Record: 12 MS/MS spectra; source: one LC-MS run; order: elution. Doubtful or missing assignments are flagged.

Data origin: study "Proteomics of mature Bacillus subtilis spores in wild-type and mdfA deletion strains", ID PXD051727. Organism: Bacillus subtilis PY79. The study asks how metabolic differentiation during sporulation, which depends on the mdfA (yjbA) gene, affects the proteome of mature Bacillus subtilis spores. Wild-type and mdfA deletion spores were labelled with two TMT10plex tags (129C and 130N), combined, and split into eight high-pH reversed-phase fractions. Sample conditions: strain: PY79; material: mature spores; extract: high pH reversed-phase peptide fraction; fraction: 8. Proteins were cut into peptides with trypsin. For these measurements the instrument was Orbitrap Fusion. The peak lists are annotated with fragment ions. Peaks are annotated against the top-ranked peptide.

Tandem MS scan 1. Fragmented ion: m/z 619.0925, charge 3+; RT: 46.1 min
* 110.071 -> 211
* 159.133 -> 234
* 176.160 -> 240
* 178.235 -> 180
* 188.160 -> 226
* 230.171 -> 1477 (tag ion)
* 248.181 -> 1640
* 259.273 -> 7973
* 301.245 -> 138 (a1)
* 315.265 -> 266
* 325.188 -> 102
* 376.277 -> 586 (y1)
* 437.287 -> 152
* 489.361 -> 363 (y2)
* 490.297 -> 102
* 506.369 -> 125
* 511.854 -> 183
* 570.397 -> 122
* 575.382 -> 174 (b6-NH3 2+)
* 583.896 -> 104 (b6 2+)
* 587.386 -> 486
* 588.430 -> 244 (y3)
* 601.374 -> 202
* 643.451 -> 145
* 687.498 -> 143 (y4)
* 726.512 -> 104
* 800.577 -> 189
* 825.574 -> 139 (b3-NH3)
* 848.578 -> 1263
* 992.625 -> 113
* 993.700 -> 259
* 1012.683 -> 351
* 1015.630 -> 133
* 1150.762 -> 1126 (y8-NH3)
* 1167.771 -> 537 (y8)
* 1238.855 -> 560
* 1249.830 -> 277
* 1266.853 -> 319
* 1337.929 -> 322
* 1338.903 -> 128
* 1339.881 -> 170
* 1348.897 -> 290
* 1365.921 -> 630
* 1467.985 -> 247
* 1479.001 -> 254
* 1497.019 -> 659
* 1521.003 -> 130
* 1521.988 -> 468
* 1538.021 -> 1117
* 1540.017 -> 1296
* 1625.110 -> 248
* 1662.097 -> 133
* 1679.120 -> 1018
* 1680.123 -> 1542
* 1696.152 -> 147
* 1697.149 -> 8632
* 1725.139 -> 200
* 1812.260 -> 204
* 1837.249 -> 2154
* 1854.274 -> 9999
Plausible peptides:
1) (+229.16)-VK(+229.16)RPVQVVLK(+229.16) with an M+2 precursor, probability 0.50
2) (+229.16)-VK(+229.16)RPVQ(+0.98)VVLK(+229.16) with an M+1 precursor, probability 0.25
A deamidated peptide is hard to tell from a heavier isotope of the unmodified one.

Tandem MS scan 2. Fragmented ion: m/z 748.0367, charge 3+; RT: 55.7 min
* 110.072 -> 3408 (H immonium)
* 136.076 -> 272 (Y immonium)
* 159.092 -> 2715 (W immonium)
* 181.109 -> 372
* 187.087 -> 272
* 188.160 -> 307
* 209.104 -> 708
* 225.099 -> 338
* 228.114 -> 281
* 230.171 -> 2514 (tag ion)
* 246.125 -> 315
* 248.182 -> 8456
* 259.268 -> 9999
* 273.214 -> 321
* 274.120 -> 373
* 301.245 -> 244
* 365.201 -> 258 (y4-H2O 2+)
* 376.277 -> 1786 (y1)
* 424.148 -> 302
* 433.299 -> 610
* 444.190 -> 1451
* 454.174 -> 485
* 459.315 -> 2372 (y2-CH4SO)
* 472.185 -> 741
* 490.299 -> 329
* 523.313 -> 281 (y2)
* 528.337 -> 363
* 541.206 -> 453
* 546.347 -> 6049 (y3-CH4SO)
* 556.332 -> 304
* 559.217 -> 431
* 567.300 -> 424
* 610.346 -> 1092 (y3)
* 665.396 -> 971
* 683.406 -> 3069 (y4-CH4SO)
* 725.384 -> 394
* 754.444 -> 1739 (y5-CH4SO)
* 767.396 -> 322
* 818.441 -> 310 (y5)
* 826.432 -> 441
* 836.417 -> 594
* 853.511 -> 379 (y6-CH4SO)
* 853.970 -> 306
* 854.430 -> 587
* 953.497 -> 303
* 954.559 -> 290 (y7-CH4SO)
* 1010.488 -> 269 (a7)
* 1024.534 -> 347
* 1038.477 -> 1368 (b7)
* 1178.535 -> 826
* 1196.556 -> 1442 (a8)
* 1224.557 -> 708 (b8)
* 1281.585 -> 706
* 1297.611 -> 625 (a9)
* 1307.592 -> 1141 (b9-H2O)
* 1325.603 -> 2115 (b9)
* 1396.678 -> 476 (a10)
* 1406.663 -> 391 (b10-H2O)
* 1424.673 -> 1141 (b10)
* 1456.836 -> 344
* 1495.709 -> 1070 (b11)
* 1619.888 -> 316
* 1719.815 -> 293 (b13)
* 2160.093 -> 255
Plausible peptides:
1) (+229.16)-Q(-17.03)SSWSYSWTVAHSM(+15.99)K(+229.16), probability 0.65

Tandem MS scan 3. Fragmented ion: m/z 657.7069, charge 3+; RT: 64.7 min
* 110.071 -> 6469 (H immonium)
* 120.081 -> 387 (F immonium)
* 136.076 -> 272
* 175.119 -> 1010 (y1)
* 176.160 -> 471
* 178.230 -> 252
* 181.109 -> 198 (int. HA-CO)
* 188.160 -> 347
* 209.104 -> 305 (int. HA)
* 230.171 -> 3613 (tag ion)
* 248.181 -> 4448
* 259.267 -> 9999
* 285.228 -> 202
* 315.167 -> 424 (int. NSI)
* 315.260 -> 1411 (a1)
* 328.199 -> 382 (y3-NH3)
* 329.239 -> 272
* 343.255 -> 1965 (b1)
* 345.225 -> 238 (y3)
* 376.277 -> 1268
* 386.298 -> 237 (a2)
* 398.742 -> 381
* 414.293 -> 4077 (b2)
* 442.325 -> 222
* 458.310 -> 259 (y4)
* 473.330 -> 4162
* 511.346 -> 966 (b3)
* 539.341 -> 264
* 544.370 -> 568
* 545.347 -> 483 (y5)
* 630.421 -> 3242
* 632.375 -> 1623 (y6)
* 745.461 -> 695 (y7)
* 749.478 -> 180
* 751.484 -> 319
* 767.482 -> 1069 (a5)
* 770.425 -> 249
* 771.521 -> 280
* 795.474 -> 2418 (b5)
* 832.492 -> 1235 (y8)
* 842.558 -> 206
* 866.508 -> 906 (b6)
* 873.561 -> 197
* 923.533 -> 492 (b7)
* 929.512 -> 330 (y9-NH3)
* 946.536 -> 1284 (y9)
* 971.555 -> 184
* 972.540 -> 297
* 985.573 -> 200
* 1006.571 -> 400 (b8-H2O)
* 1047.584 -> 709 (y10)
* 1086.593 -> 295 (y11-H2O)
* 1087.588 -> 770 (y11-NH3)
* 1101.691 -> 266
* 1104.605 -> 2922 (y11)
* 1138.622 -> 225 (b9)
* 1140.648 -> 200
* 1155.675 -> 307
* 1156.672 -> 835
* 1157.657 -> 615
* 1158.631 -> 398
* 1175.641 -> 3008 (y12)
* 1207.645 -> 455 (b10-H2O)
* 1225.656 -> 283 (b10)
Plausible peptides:
1) (+229.16)-IAPFHAGTNSISSIGLR with an M+1 precursor, probability 0.99
Mods: a TMT 6/10/11-plex tag on the N-terminus

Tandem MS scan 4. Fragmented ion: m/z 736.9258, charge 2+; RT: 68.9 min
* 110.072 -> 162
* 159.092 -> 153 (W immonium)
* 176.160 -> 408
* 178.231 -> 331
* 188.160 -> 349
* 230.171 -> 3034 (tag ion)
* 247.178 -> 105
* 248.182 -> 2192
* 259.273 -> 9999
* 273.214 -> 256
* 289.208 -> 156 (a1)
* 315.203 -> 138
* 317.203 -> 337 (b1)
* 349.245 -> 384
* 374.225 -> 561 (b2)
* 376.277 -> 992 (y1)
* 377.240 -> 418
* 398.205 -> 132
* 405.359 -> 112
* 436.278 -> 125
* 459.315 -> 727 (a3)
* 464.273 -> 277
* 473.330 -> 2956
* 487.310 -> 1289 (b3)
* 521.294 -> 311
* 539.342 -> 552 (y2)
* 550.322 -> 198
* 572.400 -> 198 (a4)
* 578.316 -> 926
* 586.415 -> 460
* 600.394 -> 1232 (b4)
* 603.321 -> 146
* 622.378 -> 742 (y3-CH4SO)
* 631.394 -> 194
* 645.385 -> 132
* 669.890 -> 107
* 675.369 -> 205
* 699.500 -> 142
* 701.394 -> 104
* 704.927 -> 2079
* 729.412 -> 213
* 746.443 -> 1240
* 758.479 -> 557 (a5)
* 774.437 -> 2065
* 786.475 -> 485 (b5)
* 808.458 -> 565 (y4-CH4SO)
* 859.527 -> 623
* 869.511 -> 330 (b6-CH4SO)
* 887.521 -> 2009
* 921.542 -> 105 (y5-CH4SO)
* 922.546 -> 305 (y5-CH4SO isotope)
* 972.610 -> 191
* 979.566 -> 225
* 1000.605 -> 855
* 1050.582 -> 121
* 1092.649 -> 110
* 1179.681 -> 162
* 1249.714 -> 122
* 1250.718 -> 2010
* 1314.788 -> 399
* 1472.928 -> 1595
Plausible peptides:
1) (+229.16)-SGLLWM(+15.99)YK(+229.16) with an M+1 precursor, probability 0.95
Mods: a TMT 6/10/11-plex tag on the N-terminus, oxidation on M6 and a TMT 6/10/11-plex tag on K8

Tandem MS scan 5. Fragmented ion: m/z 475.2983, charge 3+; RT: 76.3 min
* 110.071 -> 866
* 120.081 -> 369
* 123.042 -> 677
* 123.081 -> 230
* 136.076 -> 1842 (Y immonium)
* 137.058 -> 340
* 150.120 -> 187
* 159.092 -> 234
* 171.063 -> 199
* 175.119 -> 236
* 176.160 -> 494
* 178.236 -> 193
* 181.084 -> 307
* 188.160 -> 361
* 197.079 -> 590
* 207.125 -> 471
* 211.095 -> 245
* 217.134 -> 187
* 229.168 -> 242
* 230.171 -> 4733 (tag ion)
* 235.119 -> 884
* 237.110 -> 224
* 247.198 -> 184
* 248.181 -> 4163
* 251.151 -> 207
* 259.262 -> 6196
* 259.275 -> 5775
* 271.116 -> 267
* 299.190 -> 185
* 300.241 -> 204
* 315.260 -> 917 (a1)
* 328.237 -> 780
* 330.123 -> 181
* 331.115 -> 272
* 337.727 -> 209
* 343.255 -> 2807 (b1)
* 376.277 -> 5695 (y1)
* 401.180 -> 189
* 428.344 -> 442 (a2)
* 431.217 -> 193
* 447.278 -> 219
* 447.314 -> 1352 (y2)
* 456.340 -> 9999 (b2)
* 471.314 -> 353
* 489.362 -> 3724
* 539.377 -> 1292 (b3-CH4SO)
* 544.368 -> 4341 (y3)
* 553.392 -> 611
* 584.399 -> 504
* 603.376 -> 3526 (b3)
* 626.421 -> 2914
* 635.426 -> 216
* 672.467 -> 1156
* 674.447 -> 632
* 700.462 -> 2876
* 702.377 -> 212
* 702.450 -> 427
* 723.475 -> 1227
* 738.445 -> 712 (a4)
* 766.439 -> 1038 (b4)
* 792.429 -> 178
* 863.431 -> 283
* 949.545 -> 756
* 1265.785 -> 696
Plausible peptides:
1) (+229.16)-LLM(+15.99)YLPAK(+229.16) with an M+1 precursor, probability 0.99
Mods: a TMT 6/10/11-plex tag on the N-terminus, oxidation on M3 and a TMT 6/10/11-plex tag on K8

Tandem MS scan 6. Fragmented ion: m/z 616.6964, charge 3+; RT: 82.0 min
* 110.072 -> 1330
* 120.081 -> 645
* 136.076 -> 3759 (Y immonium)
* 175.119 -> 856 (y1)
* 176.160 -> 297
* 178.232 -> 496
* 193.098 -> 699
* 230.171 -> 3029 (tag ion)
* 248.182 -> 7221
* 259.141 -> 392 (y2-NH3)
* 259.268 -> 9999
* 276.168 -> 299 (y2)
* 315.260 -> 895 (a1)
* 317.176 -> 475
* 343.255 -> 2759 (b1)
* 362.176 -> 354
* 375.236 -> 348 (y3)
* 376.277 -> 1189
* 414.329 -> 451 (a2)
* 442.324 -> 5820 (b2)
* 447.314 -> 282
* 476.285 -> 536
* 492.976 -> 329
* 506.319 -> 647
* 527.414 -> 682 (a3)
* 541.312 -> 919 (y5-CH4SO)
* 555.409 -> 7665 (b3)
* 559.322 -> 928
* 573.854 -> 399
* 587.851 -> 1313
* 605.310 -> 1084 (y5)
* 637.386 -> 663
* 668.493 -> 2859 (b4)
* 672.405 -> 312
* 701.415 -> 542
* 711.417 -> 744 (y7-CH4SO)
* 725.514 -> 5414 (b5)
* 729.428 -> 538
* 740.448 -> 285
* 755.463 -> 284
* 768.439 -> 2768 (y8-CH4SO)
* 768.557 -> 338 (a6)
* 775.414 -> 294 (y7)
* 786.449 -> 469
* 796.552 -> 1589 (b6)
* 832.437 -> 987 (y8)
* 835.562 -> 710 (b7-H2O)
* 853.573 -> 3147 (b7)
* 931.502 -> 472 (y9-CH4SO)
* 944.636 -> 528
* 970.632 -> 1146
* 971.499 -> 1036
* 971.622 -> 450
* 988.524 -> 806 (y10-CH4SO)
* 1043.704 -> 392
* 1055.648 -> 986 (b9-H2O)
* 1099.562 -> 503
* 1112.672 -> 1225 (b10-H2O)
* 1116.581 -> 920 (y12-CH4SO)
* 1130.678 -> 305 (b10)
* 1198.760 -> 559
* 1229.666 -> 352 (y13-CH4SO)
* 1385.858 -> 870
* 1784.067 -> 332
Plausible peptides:
1) (+229.16)-IVILGAGYGGLM(+15.99)T(-18.01)VTR, probability 0.60

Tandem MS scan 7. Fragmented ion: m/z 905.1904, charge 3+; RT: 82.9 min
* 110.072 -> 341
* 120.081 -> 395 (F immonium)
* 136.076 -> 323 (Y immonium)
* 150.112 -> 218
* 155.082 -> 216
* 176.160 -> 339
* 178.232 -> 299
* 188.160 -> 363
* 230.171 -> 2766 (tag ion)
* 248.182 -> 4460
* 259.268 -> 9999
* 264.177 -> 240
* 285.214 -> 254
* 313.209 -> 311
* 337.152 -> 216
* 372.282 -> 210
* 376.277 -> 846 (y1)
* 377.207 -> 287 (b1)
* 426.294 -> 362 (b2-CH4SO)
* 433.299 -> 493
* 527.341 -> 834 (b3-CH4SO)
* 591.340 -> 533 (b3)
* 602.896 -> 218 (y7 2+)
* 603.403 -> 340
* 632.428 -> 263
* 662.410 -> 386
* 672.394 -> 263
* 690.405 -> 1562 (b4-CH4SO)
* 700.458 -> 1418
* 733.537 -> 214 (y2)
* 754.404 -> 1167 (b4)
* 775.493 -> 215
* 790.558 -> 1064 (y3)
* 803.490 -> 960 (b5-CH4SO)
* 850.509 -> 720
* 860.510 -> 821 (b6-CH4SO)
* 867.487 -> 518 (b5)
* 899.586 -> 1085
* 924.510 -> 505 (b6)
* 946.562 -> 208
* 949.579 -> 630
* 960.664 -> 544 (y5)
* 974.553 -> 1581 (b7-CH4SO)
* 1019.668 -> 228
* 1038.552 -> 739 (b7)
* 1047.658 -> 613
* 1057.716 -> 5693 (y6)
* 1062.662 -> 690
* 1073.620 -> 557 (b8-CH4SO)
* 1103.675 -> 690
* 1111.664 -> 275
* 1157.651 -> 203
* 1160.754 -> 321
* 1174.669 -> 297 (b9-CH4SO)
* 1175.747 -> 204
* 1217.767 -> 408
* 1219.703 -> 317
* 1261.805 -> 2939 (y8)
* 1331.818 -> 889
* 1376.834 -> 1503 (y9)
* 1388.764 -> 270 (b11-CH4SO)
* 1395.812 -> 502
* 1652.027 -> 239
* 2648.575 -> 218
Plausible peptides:
1) (+229.16)-M(+15.99)LTYIGNVTVN(+0.98)GFPGIGK(+229.16)K(+229.16), probability 0.99
Mods: a TMT 6/10/11-plex tag on the N-terminus, oxidation on M1, deamidation on N11, a TMT 6/10/11-plex tag on K18 and a TMT 6/10/11-plex tag on K19

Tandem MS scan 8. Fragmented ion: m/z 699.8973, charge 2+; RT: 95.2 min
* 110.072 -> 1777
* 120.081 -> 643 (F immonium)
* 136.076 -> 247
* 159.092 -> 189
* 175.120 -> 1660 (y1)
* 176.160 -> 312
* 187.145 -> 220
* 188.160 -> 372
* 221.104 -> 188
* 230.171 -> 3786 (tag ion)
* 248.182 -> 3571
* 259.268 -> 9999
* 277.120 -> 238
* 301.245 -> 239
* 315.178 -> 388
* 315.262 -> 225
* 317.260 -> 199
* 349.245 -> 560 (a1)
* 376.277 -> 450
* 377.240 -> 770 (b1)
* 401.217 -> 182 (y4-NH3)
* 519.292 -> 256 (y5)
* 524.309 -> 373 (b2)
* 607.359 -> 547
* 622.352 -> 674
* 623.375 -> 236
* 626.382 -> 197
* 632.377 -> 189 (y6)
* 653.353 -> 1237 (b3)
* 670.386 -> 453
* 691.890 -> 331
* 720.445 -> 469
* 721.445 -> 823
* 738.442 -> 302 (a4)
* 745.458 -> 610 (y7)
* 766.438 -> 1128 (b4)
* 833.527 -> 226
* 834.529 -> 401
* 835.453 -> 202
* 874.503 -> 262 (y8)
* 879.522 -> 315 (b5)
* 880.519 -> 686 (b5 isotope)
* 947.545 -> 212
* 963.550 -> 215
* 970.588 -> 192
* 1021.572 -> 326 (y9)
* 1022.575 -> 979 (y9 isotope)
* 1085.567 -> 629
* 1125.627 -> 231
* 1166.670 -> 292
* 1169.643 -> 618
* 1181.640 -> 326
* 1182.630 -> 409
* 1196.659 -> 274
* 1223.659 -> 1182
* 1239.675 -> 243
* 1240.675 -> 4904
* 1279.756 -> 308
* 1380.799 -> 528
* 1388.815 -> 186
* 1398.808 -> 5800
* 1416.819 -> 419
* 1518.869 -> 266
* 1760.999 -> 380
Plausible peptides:
1) (+229.16)-FFELLTSGVR with an M+1 precursor, probability 0.90
Mods: a TMT 6/10/11-plex tag on the N-terminus

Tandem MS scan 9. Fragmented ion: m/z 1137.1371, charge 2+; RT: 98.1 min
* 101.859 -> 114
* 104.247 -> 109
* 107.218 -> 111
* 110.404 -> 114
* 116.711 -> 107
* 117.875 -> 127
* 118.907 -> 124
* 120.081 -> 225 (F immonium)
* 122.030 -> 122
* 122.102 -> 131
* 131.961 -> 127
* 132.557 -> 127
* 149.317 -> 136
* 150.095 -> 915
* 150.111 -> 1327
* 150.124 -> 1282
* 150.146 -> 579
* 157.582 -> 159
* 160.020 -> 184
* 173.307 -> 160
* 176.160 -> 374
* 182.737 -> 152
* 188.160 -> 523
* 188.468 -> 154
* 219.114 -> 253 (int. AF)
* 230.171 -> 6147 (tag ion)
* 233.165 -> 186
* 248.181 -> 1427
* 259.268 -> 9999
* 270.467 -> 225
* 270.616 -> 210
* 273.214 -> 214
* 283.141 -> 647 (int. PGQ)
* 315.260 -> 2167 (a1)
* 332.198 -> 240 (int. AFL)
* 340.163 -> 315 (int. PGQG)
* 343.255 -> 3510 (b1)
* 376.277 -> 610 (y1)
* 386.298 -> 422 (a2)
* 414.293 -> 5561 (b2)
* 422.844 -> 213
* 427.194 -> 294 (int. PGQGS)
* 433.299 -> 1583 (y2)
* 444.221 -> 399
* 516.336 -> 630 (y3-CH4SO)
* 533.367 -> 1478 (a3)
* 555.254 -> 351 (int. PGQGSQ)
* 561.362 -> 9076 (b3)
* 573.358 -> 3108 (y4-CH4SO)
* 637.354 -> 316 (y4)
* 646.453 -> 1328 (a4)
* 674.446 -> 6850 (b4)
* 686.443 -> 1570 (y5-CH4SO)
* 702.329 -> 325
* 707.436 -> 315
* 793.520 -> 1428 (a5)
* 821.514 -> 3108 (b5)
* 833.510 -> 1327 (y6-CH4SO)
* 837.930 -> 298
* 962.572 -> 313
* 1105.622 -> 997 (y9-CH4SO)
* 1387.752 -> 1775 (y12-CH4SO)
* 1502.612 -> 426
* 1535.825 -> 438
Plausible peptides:
1) (+229.16)-IAFLFPGQGSQFIGM(+15.99)GK(+229.16) with an M+1 precursor, probability 0.98
Mods: a TMT 6/10/11-plex tag on the N-terminus, oxidation on M15 and a TMT 6/10/11-plex tag on K17

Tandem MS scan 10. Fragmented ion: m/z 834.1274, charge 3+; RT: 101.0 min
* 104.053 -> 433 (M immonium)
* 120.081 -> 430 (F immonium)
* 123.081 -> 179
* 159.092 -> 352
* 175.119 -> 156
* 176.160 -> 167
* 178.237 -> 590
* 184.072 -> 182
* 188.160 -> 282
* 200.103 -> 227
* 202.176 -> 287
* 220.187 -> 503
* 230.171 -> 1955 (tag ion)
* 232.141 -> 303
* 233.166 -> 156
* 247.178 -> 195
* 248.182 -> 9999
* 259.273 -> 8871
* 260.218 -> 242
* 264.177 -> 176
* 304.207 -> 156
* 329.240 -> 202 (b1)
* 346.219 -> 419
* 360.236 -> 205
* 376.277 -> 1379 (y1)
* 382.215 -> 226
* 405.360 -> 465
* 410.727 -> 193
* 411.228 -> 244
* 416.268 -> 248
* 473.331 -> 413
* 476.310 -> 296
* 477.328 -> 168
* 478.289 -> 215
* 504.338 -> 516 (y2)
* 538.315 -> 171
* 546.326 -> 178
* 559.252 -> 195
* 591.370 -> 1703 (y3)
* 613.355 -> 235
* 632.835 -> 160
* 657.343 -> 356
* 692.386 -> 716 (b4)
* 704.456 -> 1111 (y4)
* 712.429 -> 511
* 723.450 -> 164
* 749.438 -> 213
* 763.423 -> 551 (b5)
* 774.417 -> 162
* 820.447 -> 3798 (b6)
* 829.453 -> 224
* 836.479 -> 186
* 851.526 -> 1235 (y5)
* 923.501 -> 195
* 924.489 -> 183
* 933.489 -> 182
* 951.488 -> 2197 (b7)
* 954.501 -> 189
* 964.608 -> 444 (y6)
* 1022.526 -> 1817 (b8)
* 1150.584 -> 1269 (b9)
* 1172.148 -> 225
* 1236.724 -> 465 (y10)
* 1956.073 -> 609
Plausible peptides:
1) (+229.16)-VSFEAGMAQLGGSALFLSQK(+229.16) with an M+1 precursor, probability 0.99
Mods: a TMT 6/10/11-plex tag on the N-terminus and a TMT 6/10/11-plex tag on K20

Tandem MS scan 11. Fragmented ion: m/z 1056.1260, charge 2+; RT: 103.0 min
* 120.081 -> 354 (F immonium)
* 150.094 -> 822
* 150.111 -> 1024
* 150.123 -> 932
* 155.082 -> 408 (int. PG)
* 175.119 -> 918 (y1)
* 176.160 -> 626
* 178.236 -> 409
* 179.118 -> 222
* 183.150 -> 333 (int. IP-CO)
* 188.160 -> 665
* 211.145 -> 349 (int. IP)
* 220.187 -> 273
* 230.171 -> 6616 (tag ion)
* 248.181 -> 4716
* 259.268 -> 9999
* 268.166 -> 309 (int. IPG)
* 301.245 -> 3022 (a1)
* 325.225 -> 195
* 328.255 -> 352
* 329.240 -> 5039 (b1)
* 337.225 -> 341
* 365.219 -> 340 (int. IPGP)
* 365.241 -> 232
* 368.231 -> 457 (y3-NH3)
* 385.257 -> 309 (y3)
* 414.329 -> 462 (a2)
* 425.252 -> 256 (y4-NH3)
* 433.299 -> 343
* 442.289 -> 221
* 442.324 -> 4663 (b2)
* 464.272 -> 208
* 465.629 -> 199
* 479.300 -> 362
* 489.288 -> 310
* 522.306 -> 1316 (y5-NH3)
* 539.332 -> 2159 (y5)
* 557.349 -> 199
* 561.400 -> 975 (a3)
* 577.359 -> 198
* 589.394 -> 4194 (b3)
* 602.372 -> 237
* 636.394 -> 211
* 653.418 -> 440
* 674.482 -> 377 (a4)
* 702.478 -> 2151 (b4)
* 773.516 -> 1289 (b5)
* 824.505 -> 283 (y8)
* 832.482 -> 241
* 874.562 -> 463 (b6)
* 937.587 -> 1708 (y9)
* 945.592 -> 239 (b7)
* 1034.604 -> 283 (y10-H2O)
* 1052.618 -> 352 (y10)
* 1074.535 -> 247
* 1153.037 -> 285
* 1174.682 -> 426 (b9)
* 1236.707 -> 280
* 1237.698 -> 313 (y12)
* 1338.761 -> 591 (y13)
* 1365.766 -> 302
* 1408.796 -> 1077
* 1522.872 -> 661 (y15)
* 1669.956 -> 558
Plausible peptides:
1) (+229.16)-VLFIATANN(+0.98)LATIPGPLR, probability 0.95
Mods: a TMT 6/10/11-plex tag on the N-terminus and deamidation on N9

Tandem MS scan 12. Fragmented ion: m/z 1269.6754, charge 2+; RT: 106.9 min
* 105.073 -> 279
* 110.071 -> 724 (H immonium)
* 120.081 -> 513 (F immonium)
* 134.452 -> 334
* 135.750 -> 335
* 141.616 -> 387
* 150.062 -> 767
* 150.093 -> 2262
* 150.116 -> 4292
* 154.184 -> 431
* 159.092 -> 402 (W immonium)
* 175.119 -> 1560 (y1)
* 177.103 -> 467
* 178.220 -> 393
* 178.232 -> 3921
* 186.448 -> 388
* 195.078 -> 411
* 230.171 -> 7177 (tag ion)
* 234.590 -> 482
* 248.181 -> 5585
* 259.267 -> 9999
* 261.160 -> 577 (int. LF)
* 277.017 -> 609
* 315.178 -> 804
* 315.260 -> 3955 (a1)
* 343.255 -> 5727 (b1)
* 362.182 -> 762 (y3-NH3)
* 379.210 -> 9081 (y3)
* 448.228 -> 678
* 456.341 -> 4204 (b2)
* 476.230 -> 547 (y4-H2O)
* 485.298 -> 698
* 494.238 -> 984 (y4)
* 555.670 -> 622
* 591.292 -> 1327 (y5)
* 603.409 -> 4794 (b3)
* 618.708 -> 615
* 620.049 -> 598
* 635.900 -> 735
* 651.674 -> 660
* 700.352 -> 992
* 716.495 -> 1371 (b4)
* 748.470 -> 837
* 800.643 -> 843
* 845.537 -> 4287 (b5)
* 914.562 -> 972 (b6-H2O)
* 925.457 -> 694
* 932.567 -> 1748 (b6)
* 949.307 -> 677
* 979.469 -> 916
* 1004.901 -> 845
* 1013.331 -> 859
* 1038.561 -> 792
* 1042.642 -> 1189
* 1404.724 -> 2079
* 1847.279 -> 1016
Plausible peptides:
1) (+229.16)-ILFLESHPM(+15.99)WLYGLPN(+0.98)GFR with an M+2 precursor, probability 0.85
Mods: a TMT 6/10/11-plex tag on the N-terminus, oxidation on M9 and deamidation on N16